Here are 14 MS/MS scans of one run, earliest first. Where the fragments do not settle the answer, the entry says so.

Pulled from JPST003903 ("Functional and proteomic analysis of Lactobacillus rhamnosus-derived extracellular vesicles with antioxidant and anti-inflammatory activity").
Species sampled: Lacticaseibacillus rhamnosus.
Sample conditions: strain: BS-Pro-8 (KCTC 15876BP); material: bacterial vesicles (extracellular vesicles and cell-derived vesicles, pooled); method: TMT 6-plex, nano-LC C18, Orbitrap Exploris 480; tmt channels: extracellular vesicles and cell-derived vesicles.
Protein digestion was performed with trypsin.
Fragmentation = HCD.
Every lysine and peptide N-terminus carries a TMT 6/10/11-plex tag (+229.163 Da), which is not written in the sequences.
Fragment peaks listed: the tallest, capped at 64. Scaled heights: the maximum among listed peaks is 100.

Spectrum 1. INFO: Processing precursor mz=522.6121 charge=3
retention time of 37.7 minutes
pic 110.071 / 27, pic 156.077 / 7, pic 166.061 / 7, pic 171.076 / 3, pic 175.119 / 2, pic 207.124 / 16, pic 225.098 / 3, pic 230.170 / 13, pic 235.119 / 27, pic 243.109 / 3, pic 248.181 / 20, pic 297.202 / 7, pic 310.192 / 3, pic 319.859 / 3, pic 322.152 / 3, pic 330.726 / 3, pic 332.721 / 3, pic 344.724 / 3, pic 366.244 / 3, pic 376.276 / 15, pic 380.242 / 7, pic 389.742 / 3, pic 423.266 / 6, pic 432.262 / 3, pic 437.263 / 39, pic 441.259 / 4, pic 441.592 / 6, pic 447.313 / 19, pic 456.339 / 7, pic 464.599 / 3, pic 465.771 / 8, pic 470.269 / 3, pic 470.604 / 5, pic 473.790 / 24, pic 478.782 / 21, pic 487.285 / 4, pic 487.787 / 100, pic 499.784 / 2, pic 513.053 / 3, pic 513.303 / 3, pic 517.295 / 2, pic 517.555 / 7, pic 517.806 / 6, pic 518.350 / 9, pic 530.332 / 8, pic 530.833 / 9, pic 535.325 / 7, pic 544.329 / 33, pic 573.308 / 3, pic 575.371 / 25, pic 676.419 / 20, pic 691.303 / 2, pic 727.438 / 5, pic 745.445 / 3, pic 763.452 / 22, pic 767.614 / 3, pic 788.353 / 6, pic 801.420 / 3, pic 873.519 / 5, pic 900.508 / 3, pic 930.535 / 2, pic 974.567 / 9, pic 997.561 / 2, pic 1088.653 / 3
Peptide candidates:
  LLHANPNSEADR (confidence 45%)
Matched peaks:
110.071: imm. H
175.119: y1+
230.170: tag ion
297.202: b3++
332.721: b4++
389.742: b5++
456.339: b2+
691.303: y6+
788.353: y7+

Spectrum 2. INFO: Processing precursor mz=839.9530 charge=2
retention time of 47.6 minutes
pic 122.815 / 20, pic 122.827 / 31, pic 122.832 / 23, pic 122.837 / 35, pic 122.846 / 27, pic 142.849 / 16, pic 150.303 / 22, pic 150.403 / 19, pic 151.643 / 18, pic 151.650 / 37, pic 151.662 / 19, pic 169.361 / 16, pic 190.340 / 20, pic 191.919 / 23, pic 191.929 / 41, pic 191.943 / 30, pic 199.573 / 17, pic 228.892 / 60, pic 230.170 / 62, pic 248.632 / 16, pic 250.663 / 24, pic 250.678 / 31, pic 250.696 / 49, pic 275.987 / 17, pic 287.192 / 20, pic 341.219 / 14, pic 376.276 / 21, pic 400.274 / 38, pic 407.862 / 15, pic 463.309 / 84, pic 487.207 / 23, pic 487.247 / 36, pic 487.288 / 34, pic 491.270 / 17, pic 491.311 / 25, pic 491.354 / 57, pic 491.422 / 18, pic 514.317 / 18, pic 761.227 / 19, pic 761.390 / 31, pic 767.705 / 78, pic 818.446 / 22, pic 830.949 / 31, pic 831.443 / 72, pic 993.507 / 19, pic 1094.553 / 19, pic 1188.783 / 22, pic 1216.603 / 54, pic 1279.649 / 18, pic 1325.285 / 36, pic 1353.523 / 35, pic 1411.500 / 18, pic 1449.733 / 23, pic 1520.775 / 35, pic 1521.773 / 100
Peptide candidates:
  GINATAENTDSK (confidence 99%)
Matched peaks:
230.170: tag ion
287.192: b1+
376.276: y1+
400.274: b2+
463.309: y2+
514.317: b3+
830.949: precursor-H2O++
831.443: precursor-NH3++
993.507: y7+
1094.553: y8+
1216.603: b10+

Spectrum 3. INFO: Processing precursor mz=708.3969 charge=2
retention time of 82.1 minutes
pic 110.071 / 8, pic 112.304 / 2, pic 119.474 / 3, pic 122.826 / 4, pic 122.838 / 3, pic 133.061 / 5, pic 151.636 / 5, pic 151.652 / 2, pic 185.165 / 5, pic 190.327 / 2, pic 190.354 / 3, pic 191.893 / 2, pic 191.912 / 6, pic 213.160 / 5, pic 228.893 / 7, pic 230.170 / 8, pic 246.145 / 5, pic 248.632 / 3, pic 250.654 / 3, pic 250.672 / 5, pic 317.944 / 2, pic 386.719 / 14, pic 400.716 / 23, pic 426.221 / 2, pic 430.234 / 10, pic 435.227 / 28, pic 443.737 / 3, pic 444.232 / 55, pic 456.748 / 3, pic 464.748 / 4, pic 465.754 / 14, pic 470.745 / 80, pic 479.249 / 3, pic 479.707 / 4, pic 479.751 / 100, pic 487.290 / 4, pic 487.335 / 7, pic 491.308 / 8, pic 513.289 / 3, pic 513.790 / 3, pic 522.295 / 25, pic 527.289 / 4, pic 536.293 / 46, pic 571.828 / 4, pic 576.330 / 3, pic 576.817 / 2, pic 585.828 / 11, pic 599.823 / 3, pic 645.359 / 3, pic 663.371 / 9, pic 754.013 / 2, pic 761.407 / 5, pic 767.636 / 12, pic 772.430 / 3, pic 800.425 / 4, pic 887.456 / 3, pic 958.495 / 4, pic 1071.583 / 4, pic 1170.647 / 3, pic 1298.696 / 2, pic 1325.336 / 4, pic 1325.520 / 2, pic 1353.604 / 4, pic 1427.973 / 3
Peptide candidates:
  FAQSHSAIVIN (confidence 99%)
Matched peaks:
110.071: imm. H
133.061: y1+
185.165: int. IV-CO
213.160: int. IV
230.170: tag ion
246.145: y2+
400.716: b5++
435.227: b6-H2O++
444.232: b6++
470.745: b7-H2O++
479.751: b7++
527.289: b8-H2O++
536.293: b8++
576.330: b3+
576.817: b9-H2O++
585.828: b9++
645.359: b4-H2O+
663.371: b4+
772.430: a5+
800.425: b5+
887.456: b6+
958.495: b7+
1071.583: b8+
1170.647: b9+

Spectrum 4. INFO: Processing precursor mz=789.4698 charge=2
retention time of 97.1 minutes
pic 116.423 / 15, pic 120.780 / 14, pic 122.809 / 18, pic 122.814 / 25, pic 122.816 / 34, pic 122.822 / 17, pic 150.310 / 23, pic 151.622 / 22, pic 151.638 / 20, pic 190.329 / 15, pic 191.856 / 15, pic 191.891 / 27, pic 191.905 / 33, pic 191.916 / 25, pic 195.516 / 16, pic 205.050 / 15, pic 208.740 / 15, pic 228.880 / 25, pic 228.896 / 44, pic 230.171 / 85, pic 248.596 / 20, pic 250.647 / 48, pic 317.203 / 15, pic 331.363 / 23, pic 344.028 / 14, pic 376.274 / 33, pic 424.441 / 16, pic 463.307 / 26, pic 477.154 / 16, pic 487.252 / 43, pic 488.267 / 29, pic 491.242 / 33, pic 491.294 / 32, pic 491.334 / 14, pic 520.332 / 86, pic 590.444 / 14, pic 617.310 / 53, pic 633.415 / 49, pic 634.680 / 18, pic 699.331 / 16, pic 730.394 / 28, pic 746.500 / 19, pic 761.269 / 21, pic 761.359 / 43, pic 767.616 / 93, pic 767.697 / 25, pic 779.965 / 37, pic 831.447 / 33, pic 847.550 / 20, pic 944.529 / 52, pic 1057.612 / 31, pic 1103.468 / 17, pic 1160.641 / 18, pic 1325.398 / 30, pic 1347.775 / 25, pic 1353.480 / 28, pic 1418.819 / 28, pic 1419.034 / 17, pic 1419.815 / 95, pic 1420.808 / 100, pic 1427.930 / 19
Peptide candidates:
  SGNELTIIGSK at M+1 (confidence 99%)
Matched peaks:
230.171: tag ion
317.203: b1+
376.274: y1+
463.307: y2+
488.267: b3+
520.332: y3+
617.310: b4+
633.415: y4+
730.394: b5+
746.500: y5+
779.965: precursor-H2O++
831.447: b6+
847.550: y6+
944.529: b7+
1057.612: b8+

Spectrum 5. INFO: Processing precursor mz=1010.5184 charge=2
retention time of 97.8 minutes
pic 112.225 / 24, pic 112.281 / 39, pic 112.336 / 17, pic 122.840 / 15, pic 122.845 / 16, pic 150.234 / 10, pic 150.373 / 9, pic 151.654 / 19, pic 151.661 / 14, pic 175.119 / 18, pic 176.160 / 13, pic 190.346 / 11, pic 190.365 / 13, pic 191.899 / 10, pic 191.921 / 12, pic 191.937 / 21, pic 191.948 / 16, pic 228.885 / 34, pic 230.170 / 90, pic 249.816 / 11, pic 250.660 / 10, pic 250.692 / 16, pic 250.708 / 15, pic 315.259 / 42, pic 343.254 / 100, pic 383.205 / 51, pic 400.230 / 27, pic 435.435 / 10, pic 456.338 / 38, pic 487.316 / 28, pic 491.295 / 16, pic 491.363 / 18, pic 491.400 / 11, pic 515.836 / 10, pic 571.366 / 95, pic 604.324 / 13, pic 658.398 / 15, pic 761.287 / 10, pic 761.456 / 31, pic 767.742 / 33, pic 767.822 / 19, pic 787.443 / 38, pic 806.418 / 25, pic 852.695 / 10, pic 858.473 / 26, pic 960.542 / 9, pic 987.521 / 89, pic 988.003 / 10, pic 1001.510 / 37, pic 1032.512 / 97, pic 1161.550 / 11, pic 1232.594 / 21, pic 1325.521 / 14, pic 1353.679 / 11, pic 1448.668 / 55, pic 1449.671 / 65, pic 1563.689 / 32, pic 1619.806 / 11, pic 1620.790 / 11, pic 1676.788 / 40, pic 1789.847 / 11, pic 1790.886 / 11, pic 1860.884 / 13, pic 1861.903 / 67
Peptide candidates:
  IIDSEAEPETTGFPQR at M+1 (confidence 99%)
Matched peaks:
175.119: y1+
230.170: tag ion
315.259: a1+
343.254: b1+
383.205: y3-NH3+
400.230: y3+
456.338: b2+
571.366: b3+
604.324: y5+
658.398: b4+
787.443: b5+
806.418: y7+
858.473: b6+
987.521: b7+
1001.510: precursor-NH3++
1032.512: y9+
1161.550: y10+
1232.594: y11+
1448.668: y13+
1449.671: y13+ 13C
1563.689: y14+
1619.806: b13+
1676.788: y15+

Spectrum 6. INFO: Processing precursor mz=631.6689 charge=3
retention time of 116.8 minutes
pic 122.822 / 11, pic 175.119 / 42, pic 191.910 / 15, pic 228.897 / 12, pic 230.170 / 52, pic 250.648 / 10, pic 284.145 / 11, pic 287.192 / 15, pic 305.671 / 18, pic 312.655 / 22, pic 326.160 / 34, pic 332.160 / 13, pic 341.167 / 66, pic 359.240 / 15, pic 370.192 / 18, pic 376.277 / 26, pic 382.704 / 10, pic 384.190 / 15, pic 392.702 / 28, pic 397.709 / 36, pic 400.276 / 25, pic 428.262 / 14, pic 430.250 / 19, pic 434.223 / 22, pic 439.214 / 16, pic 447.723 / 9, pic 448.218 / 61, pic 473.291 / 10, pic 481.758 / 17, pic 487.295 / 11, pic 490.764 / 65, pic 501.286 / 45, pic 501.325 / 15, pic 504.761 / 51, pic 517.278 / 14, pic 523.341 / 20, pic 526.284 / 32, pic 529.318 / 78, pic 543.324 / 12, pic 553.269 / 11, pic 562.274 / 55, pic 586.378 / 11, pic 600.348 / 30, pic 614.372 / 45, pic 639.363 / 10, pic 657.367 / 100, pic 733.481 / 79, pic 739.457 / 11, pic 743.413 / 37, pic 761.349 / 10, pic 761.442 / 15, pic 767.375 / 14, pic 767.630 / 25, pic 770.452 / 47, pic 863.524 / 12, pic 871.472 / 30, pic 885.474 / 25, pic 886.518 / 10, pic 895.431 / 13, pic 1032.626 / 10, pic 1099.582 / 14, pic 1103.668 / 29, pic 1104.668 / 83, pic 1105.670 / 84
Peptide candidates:
  AEAIEQIDIGGPSALR with an aluminium ion in place of three protons (+23.958 Da); the site is not settled (confidence 90%)
Matched peaks:
175.119: y1+
230.170: tag ion
359.240: y3+
428.262: y4-H2O+
430.250: b2+
473.291: a3+
501.286: b3+
543.324: y5+
586.378: a4+
600.348: y6+
614.372: b4+
639.363: y7-H2O+
657.367: y7+
767.375: b5+
770.452: y8+
885.474: y9+
895.431: b6+

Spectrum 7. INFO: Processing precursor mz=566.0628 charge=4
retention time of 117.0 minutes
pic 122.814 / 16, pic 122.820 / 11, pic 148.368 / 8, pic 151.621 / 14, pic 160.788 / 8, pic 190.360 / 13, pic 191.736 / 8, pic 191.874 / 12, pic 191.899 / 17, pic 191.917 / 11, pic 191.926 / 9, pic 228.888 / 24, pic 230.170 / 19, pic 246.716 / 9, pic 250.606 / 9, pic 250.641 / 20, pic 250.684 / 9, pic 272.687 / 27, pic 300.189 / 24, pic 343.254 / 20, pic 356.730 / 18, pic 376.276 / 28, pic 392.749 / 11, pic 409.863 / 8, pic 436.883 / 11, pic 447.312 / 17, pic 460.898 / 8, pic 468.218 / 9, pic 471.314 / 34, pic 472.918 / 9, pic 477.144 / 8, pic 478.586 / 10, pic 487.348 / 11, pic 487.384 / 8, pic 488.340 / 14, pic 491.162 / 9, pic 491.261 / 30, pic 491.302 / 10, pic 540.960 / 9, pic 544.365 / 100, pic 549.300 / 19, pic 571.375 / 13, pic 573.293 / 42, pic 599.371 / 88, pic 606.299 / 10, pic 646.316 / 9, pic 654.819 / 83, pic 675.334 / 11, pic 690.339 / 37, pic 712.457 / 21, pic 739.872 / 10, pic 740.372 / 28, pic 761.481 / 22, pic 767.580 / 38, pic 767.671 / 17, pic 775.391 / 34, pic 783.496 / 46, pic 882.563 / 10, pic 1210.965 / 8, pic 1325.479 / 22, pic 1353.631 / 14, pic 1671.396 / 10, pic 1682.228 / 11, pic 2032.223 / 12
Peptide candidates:
  IQQLAVAPAGSELGDPAK, carrying a calcium ion in place of two protons (+37.947 Da) at an undetermined site (confidence 90%)
Matched peaks:
230.170: tag ion
272.687: y3++
343.254: b1+
376.276: y1+
447.312: y2+
471.314: b2+
544.365: y3+
571.375: a3+
599.371: b3+
606.299: y10++
654.819: y11++
690.339: y12++
712.457: b4+
739.872: y13++
775.391: y14++
783.496: b5+
882.563: b6+

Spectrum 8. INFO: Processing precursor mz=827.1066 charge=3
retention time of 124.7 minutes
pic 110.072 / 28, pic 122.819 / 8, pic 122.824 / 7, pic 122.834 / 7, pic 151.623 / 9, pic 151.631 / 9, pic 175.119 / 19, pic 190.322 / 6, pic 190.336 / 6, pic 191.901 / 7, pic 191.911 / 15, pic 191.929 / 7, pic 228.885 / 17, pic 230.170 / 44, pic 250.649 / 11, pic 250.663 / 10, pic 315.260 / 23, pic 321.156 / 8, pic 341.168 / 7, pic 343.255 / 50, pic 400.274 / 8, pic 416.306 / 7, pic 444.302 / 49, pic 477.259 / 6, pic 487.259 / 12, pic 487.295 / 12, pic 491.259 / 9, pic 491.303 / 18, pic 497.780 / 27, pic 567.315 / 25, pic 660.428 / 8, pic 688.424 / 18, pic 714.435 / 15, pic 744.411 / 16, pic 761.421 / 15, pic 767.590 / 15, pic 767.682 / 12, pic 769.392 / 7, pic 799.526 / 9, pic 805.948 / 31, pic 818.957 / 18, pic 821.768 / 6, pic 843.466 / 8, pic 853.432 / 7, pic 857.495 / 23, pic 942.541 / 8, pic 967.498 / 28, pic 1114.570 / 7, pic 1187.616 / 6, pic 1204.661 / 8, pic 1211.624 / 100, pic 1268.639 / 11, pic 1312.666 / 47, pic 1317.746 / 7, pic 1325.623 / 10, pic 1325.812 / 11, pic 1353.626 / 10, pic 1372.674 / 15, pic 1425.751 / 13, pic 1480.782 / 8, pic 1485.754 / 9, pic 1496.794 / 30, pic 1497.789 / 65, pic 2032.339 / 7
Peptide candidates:
  TAINDLHLADDQ(deam)VSAVVGTPGR (confidence 75%)
Matched peaks:
110.072: imm. H
175.119: y1+
230.170: tag ion
487.259: y5+
497.780: b7++
744.411: b5+
769.392: b12++
843.466: y9+
853.432: b14-H2O++
857.495: b6+
942.541: y10+
1372.674: y14+
1485.754: y15+

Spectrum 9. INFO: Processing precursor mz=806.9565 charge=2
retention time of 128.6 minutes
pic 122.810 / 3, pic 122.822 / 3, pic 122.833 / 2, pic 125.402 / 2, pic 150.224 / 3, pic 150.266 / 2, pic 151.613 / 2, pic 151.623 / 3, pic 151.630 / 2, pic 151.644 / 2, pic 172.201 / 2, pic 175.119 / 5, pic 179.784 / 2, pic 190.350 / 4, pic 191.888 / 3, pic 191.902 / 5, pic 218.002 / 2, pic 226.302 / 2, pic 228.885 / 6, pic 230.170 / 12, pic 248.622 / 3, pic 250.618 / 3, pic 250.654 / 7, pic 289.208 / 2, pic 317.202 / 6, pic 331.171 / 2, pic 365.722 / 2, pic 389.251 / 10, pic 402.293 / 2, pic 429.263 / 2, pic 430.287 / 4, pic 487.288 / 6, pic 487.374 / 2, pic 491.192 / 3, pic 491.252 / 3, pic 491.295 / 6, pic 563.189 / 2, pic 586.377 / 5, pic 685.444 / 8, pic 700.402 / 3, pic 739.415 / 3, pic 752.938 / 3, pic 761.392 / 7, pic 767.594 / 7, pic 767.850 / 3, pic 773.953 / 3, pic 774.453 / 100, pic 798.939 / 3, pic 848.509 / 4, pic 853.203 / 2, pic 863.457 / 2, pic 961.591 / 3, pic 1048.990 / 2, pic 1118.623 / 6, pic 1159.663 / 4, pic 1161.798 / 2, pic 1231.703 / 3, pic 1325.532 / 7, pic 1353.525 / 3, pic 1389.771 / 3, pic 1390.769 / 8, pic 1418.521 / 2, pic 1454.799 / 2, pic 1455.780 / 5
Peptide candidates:
  SIGVVYLM(ox)DITR at M+1 (confidence 90%)
Matched peaks:
175.119: y1+
230.170: tag ion
289.208: a1+
317.202: b1+
389.251: y3+
402.293: a2+
430.287: b2+
586.377: b4+
685.444: b5+
700.402: y6-CH4SO+
774.453: precursor-CH4SO++
848.509: b6+
863.457: y7-CH4SO+
961.591: b7+
1118.623: y10-CH4SO+
1159.663: b9-CH4SO+
1231.703: y11-CH4SO+

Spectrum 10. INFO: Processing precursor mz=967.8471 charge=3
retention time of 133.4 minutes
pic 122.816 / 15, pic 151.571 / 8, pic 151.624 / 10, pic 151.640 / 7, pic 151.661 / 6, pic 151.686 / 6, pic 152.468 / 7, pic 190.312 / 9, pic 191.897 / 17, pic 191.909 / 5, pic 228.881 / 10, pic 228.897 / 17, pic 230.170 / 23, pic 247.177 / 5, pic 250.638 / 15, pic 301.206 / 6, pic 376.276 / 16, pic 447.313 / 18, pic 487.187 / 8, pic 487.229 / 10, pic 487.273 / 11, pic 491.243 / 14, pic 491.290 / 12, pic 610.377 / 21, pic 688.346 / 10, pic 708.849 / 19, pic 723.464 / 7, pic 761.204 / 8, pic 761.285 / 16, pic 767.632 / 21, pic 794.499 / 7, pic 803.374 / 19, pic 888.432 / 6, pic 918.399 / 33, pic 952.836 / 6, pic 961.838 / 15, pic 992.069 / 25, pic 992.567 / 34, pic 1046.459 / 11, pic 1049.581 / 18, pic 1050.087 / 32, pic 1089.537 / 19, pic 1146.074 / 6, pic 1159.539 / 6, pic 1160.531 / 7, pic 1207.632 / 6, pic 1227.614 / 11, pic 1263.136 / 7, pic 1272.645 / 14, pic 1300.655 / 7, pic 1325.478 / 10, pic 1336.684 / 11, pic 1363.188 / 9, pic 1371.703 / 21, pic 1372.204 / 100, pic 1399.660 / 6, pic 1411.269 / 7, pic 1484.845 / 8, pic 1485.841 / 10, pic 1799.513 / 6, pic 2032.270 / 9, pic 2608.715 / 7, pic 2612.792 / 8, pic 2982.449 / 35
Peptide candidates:
  AGESNDDQLTRPYVLSMALYAK at M+1 (confidence 99%)
Matched peaks:
230.170: tag ion
301.206: b1+
376.276: y1+
447.313: y2+
487.273: b3+
610.377: y3+
688.346: b5+
708.849: b11++
723.464: y4+
794.499: y5+
803.374: b6+
918.399: b7+
961.838: precursor-NH3+++
992.069: y15++
992.567: y15++ 13C
1046.459: b8+
1049.581: y16++
1050.087: y16++ 13C
1089.537: b18++
1146.074: b19++
1159.539: b9+
1207.632: y19++
1227.614: b20++
1263.136: b21++
1300.655: y21++
1399.660: b11-NH3+
1484.845: y11+
1485.841: y11+ 13C

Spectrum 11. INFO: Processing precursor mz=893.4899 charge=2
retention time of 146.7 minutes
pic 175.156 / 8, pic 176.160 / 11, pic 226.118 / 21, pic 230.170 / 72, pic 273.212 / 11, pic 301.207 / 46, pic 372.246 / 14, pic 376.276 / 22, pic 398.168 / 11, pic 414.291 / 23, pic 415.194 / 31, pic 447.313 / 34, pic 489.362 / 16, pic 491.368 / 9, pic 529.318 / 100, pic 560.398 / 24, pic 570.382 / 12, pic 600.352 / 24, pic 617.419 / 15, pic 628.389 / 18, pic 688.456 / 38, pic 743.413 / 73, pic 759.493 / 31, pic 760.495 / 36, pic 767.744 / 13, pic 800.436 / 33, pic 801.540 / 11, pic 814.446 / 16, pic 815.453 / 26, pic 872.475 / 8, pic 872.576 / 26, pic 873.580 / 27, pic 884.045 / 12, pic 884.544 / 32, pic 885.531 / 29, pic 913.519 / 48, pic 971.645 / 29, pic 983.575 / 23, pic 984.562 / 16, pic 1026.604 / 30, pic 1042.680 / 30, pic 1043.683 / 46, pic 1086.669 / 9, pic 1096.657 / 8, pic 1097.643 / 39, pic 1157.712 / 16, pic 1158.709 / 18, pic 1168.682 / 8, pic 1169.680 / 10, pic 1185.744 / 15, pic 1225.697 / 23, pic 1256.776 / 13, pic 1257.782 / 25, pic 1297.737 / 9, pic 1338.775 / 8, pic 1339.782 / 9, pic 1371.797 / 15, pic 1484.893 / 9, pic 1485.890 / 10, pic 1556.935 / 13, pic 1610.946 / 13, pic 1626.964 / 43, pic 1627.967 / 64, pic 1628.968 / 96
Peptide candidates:
  VAAVGAGLDIFQPQGN (confidence 45%)
Matched peaks:
230.170: tag ion
398.168: y4-NH3+
415.194: y4+
570.382: b4+
983.575: b9+
1096.657: b10+
1371.797: b12+

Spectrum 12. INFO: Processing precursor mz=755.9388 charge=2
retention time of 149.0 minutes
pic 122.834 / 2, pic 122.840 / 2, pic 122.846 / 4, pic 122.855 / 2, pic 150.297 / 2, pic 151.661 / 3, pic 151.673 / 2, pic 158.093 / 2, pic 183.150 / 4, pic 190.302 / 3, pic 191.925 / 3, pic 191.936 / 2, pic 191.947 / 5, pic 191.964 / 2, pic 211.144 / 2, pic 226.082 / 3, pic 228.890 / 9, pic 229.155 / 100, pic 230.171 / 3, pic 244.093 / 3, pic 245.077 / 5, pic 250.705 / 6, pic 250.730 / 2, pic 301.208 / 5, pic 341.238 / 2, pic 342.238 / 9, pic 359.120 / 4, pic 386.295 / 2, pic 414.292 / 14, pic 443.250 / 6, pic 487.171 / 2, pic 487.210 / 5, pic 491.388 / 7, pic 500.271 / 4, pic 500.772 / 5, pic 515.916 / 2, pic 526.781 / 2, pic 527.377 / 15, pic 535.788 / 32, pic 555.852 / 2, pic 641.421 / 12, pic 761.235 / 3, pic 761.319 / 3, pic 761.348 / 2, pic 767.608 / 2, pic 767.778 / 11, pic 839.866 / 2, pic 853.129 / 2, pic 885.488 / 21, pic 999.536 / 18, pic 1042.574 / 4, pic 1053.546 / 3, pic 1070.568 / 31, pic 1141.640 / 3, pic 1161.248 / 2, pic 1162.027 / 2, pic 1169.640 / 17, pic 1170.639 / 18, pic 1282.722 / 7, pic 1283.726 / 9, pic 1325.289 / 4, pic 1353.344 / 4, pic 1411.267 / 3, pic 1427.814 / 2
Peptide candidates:
  AILNDENAVLPL (confidence 99%)
Matched peaks:
211.144: y2-H2O+
226.082: int. EN-H2O
229.155: y2+
230.171: tag ion
244.093: int. EN
245.077: int. DE
301.208: b1+
342.238: y3+
359.120: int. NDE
386.295: a2+
414.292: b2+
527.377: b3+
641.421: b4+
885.488: b6+
999.536: b7+
1042.574: a8+
1053.546: b8-NH3+
1070.568: b8+
1141.640: a9+
1169.640: b9+
1170.639: b9+ 13C
1282.722: b10+
1283.726: b10+ 13C

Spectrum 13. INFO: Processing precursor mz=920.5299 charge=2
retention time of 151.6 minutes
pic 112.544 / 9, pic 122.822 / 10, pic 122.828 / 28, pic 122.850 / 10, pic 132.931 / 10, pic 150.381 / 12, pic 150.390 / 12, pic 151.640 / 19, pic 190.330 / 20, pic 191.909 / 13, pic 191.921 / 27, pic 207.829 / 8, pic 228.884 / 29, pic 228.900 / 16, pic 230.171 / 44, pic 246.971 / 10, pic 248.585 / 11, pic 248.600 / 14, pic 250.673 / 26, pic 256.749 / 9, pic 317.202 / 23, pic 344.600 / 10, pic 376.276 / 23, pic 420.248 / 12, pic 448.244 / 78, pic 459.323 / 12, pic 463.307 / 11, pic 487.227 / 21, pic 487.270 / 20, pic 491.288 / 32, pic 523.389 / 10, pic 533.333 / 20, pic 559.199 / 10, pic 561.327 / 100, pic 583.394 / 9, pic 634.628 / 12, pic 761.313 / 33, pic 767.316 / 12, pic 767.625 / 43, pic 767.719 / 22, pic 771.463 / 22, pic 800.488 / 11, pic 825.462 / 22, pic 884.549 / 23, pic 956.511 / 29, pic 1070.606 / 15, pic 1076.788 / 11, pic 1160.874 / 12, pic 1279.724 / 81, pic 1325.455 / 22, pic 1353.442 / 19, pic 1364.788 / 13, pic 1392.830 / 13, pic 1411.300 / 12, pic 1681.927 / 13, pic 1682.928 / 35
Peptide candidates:
  SMLPLLMFTNSK (confidence 99%)
Matched peaks:
230.171: tag ion
317.202: b1+
376.276: y1+
420.248: a2+
448.244: b2+
463.307: y2+
533.333: a3+
561.327: b3+
771.463: b5+
825.462: y5+
884.549: b6+
956.511: y6+
1279.724: y9+
1392.830: y10+

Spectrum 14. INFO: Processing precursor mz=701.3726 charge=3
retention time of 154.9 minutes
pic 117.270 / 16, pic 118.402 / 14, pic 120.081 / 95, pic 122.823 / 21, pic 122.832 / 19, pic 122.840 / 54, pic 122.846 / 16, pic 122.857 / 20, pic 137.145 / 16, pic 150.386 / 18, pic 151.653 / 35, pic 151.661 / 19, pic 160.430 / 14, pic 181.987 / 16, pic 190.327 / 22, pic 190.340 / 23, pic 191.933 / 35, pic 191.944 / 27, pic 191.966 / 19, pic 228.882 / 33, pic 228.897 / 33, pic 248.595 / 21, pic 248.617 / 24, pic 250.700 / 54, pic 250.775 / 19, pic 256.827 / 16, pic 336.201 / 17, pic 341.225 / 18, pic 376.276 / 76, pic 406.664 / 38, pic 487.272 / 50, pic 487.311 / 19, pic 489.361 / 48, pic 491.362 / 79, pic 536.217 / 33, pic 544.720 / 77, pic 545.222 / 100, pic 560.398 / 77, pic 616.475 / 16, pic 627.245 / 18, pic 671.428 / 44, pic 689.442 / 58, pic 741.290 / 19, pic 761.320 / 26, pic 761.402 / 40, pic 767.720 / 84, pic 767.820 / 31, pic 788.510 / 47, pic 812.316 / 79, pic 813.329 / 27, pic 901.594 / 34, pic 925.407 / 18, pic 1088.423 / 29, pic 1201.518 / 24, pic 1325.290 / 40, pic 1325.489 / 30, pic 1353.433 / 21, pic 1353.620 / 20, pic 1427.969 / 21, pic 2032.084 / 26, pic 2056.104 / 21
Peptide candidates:
  DNEEAFELLVEAIK, carrying an aluminium ion in place of three protons (+23.958 Da) at an undetermined site (confidence 90%)
Matched peaks:
120.081: imm. F
376.276: y1+
489.361: y2+
560.398: y3+
671.428: y4-H2O+
689.442: y4+
741.290: b4+
788.510: y5+
812.316: b5+
901.594: y6+
1201.518: b8+